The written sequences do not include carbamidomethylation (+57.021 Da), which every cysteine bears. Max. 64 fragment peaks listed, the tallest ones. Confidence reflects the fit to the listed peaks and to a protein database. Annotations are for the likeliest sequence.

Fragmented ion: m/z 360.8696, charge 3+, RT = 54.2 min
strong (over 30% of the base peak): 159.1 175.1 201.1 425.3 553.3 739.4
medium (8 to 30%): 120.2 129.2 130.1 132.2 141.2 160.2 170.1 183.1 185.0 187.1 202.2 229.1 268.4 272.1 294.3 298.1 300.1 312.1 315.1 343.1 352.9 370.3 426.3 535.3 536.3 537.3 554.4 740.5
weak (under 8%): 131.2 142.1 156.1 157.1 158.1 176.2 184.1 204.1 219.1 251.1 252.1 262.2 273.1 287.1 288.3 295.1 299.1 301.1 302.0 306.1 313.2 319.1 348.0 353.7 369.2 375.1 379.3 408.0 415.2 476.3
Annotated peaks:
* 159.1 = immonium W
* 201.1 = a2
* 553.3 = y4
* 175.1 = y1
* 425.3 = y3
* 739.4 = y5
* 312.1 = y2
* 536.3 = y4-NH3
* 554.4 = y4 M+1
* 370.3 = y5++
* 229.1 = b2
* 426.3 = y3 M+1
* 537.3 = y4-NH3 M+1
* 158.1 = y1-NH3
Leading candidate: IDLWQLHR (prob. 99%)
Mods: none; Precursor mass error: -0.6 ppm; Share of listed intensity explained: 55%; Bonds covered: 6 of 7; Measured neutral mass: 1079.587 Da; Stretches of unproven order: I1-D2

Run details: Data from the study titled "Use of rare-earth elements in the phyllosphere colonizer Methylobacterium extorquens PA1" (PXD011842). The sample under study is from Methylorubrum extorquens PA1. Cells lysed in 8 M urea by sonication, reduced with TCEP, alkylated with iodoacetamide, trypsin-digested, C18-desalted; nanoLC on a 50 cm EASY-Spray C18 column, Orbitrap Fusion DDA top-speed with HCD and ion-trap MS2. Sample conditions: strain: PA1; material: bacterial cells. Proteins were cut into peptides with trypsin. Mass spectrometer Orbitrap Fusion, fragmentation HCD. MS2 resolution: low (0.5 m/z tolerance).